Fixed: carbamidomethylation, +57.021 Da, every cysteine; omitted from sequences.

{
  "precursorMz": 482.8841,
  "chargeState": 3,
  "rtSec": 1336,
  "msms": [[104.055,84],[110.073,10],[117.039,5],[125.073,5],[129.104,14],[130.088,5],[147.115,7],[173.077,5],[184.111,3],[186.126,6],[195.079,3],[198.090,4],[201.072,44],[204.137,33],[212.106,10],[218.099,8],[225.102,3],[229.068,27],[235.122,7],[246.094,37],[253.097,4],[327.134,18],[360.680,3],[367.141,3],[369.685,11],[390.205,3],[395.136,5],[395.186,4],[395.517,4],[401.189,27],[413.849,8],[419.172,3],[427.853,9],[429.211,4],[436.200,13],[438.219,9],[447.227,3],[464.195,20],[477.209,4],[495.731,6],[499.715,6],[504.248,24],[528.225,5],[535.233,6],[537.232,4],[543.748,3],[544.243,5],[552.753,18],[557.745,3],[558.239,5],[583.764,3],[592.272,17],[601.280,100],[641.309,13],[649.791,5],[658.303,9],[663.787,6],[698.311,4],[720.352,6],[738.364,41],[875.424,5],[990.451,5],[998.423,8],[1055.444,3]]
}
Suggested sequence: MNPNDHPHGGGEGK (99%)
Modifications: none | Calculated monoisotopic mass: 1445.6106 Da | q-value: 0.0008 | Precursor neutral mass: 1445.630 Da
Peaks accounted for:
* 104.055 = Imm-M
* 110.073 = Imm-H
* 129.104 = y1-H2O
* 130.088 = y1-NH3
* 147.115 = y1
* 184.111 = NP-CO internal
* 186.126 = y2-H2O
* 204.137 = y2
* 212.106 = NP internal
* 218.099 = a2
* 225.102 = DH-CO internal
* 229.068 = b2-NH3
* 235.122 = HP internal
* 246.094 = b2
* 253.097 = DH internal
* 327.134 = PND internal
* 360.680 = y8-H2O++
* 367.141 = NDH internal
* 369.685 = y8++
* 390.205 = y4
* 401.189 = y12+++
* 429.211 = y5-H2O
* 438.219 = y9++
* 447.227 = y5
* 464.195 = PNDH internal
* 477.209 = precursor-NH3+++
* 495.731 = y10++
* 504.248 = y6
* 535.233 = PHGGGE internal
* 543.748 = y11-H2O++
* 544.243 = y11-NH3++
* 552.753 = y11++
* 592.272 = y12-H2O++
* 601.280 = y12++
* 641.309 = y7
* 649.791 = y13-NH3++
* 658.303 = y13++
* 698.311 = PNDHPH internal
* 720.352 = y8-H2O
* 738.364 = y8
* 875.424 = y9
* 990.451 = y10

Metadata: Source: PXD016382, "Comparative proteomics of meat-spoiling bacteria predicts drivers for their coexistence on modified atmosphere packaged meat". Sample conditions: material: bacterial cells; medium: meat simulation medium; time: exponential growth phase. Proteins were subjected to digestion with trypsin. Instrument: Q Exactive HF-X, HCD.